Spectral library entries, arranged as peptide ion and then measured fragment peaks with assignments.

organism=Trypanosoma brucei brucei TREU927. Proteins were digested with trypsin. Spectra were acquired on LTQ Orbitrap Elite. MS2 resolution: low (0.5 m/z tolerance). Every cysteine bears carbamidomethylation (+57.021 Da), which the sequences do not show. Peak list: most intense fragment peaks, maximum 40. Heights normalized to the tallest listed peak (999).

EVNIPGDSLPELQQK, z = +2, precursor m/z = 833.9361
325.16 123 b3-18
343.18 136 b3
380.29 33
384.32 27
398.22 81
410.29 101
428.33 80 a4 or y7^2+
438.37 34 b4-18
456.26 134 b4
469.39 26
497.30 101
520.35 35
568.49 47
596.44 243
606.57 200 y11^2+
704.48 51
720.05 44 y13^2+
742.50 261 y6
743.49 53 y6 isotope
812.65 80 b8
813.57 40 b8 isotope
816.31 40
817.30 72
818.51 73
824.41 28
851.62 28
900.29 47
925.69 52
926.66 37
942.77 28 y8
943.66 26
971.70 32
1052.53 29
1072.69 519
1082.68 27
1114.82 36 y10
1171.75 98
1193.74 28 y11-18
1211.76 999 y11
1212.74 437 y11 isotope
How sure: very high

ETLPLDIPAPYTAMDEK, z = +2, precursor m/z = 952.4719
326.20 122 b3-18
411.33 29
439.28 113
440.35 33
522.41 35 y4
568.34 54
607.46 29
635.44 29
651.41 129 b6-18
669.58 43 b6
694.48 28 y6
738.62 31
754.45 61
764.46 342 b7-18
765.53 131 b7-18 isotope
781.12 686 y14^2+
782.41 127 b7
783.60 59 b7 isotope
837.77 126 y15^2+
879.86 52
880.60 36
897.03 54
908.02 32
909.55 61
934.80 32
935.63 64
975.38 29
1037.64 66
1122.61 999 y10
1123.61 538 y10 isotope
1163.71 35
1171.07 44
1172.68 33
1235.79 119 y11
1236.78 33 y11 isotope
1239.96 31
1350.91 69 y12
1351.82 31 y12 isotope
1389.86 47
1560.78 41 y14
How sure: very high

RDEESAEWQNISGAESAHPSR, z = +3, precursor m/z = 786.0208
359.15 330 y3
496.30 279 y4
497.33 173
498.40 110
499.65 148 y10^2+
537.27 119
613.52 98 y12^2+
623.42 222 b10^2+
654.40 199 y6
680.08 223 b11^2+
688.34 127 b6
723.61 140 b12^2+
735.86 136
768.53 91
769.47 294
770.77 163 y14^2+
774.66 267
776.66 110
777.82 189
817.36 455 b7
818.44 195 b7 isotope
826.05 360 y15-18^2+
875.50 273
888.58 98
911.52 331 y9
912.48 152 y9 isotope
985.79 151
991.17 125
998.58 665 y10
999.69 999 b18^2+
1000.55 310
1003.34 235 b8
1013.98 130
1072.70 231
1073.66 397
1074.70 365
1075.74 122
1131.55 155 b9
1132.62 97 b9 isotope
1245.61 108 b10
How sure: very high

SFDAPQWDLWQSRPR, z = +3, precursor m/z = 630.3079
207.12 135 a2
208.17 20
235.21 66 b2
288.29 13
350.20 80 b3
351.27 12 b3 isotope
355.13 16
377.26 10
403.22 14
421.32 43 b4
454.31 17
472.03 13
473.32 18
490.64 12
514.38 14
529.73 24 y8^2+
530.43 22
572.49 20
573.58 13
588.49 11
601.75 17
621.07 74
622.15 12
669.50 15
686.70 15
700.90 11
735.12 422 y11^2+
736.02 88
770.68 151 y12^2+
771.67 45
786.66 22
787.54 30
788.61 14
819.28 45
820.11 15
828.21 999 y13^2+
829.01 253
886.72 11
1057.74 12
1058.72 30
How sure: very high

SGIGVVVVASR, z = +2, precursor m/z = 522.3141
175.08 75 y1
211.18 41
235.11 230
262.17 63 y2
288.17 52
333.20 83 y3
383.69 190
386.26 57 a5
392.74 999
414.26 156 b5
432.23 50 y4
450.38 55 y9^2+
462.43 47
464.82 875
465.83 80
492.50 49
503.87 54
504.47 114
505.36 175
506.91 47
508.13 41
511.48 48
512.61 108
513.51 251 precursor-18^2+
531.39 105 y5
573.43 49
574.46 61
581.39 57
608.88 40
618.95 77
622.85 67
630.46 258 y6
647.50 148
711.54 43
720.02 43
759.53 45
760.59 63
784.55 62
786.57 136 y8
831.56 154
How sure: very high